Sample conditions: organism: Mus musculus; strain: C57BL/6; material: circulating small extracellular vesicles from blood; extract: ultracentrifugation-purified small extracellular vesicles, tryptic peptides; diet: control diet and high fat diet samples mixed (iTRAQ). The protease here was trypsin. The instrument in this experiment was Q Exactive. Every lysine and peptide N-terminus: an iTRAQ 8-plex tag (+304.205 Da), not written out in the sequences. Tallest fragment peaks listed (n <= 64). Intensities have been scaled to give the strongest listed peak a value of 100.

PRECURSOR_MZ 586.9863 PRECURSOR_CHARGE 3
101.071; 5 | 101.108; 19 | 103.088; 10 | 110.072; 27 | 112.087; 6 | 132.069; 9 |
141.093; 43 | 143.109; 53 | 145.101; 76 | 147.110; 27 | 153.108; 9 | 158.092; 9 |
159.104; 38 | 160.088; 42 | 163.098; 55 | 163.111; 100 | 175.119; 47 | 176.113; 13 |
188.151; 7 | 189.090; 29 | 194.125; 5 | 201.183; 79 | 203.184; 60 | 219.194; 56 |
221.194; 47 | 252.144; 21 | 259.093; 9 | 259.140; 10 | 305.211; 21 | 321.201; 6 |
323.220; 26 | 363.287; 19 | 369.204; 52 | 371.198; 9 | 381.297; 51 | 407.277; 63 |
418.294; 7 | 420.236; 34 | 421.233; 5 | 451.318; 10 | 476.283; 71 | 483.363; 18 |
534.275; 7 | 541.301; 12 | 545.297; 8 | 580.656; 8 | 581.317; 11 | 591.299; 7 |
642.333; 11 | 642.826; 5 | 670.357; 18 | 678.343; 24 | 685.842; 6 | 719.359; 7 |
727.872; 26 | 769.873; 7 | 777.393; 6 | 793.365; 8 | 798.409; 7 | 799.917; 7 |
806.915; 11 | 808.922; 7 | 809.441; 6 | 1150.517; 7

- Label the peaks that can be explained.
  imm R-NH3 112.087; y1-NH3+ 158.092; y1+ 175.119; y2-NH3+ 259.140; cleaved tag 305.211; b1+ 420.236; y4+ 476.283; b2+ 534.275; b4++ 541.301; precursor-NH3+++ 581.317; y5+ 591.299; b6++ 642.333; y9++ 670.357; y6+ 678.343; b7++ 685.842; y7+ 793.365

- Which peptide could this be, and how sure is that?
  N(deam)NKDSN(deam)SLTR
Est. probability: 99%

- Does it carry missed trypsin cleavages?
  The sequence shows 1: after K3.

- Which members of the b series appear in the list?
  b1, b2, b4, b6 and b7.

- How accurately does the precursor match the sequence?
  Theoretical m/z = 586.9862, thus error = +0.1 ppm.